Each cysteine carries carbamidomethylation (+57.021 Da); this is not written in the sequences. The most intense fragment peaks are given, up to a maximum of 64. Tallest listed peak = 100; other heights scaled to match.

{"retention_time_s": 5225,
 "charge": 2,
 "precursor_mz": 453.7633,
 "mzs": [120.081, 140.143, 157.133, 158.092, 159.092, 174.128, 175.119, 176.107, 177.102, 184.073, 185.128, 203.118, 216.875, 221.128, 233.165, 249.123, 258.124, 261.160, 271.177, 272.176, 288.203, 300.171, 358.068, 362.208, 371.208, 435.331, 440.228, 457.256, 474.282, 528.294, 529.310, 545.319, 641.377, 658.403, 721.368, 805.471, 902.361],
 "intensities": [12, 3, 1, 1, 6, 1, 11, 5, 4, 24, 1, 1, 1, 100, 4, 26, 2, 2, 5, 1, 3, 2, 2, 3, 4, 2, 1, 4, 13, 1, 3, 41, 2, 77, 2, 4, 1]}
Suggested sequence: TFLAWLR 99%
Formula: C45H67N11O9; Bonds covered: 6 of 6; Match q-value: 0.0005; Protein's organism: Phaffia rhodozyma
Peak assignments: imm. F 120.081 | int LA-CO 157.133 | y1-NH3 158.092 | imm. W 159.092 | y1 175.119 | int LA 185.128 | a2 221.128 | int FL-CO 233.165 | b2 249.123 | int AW 258.124 | int FL 261.160 | y2-NH3 271.177 | int WL-CO 272.176 | y2 288.203 | int WL 300.171 | b3 362.208 | int LAW 371.208 | y3-NH3 457.256 | y3 474.282 | y4-NH3 528.294 | y4 545.319 | y5-NH3 641.377 | y5 658.403 | y6 805.471

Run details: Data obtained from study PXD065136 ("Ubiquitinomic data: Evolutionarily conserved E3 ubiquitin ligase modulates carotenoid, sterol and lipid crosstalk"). The sample was prepared from Phaffia rhodozyma. Protease used: trypsin. Spectra from Q Exactive HF-X, fragmentation method HCD.